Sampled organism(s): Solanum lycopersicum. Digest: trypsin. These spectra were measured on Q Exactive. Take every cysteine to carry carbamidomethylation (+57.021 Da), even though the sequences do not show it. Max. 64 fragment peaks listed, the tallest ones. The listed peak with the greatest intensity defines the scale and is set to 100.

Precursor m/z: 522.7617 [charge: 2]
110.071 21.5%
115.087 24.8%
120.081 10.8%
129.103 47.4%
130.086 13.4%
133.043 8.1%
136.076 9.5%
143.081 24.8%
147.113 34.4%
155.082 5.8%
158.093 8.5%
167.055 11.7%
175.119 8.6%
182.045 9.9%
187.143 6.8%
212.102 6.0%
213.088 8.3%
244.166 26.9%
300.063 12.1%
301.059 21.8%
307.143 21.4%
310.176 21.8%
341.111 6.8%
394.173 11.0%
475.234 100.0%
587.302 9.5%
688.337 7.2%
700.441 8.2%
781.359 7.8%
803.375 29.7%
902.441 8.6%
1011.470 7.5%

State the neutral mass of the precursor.
M = (m/z − 1.00728) × 2 = 1043.509 Da.

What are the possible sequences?
AAVDNVPACK, probability 0.99

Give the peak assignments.
y1 147.113
y2 307.143
y4 475.234
y6 688.337
y7 803.375
y8 902.441
b2 143.081
y1-H2O 129.103
y1-NH3 130.086
a2 115.087
immonium C(cam) 133.043

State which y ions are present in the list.
y1, y2, y4, y6, y7 and y8.

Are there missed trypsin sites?
None were missed.